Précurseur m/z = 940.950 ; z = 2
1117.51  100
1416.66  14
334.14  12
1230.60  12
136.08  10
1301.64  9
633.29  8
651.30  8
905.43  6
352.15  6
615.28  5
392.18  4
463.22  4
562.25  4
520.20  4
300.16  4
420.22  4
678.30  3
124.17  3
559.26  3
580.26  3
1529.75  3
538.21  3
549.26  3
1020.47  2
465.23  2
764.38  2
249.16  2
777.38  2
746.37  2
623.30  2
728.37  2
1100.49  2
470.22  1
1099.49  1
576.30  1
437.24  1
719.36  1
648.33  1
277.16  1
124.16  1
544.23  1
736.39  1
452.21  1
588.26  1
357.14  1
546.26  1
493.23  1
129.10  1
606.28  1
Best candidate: STYIDALPDQVEESTGR [99%]
PTMs: none | Matched intensity: 89% | Bonds covered: 11 of 16 | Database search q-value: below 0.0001 | Protein match: DNA polymerase I (polA, F0RC33) | Organism: Cellulophaga lytica | Order not fixed by the main ion series: S1-Y3, S14-R17
Ions assigned:
| m/z | ion |
|---|---|
| 420.22 | y4 |
| 549.26 | y5 +E |
| 678.30 | y6 +E |
| 777.38 | y7 +V |
| 905.43 | y8 +Q |
| 1020.47 | y9 +D |
| 1117.51 | y10 +P |
| 559.26 | y10^2+ |
| 1230.60 | y11 +L |
| 1301.64 | y12 +A |
| 1416.66 | y13 +D |
| 1529.75 | y14 +I |
| 352.15 | b3 +STY |
| 465.23 | b4 +I |
| 580.26 | b5 +D |
| 651.30 | b6 +A |
| 764.38 | b7 +L |
| 1099.49 | y10-H2O |
| 1100.49 | y10-NH3 |
| 334.14 | b3-H2O |
| 562.25 | b5-H2O |
| 633.29 | b6-H2O |
| 746.37 | b7-H2O |
| 437.24 | a4 |
| 623.30 | a6 |
| 736.39 | a7 |
| 249.16 | internal-YI-CO |
| 277.16 | internal-YI |
| 300.16 | internal-IDA |
| 392.18 | internal-YID |
| 463.22 | internal-YIDA |
| 493.23 | internal-TYID |
| 136.08 | Y immonium |

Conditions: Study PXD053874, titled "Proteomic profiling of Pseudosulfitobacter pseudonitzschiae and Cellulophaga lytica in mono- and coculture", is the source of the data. Organisms in this study: Cellulophaga lytica and Pseudosulfitobacter pseudonitzschiae. Proteins were proteolysed with trypsin. Instrument = Orbitrap Exploris 480; fragmentation = HCD.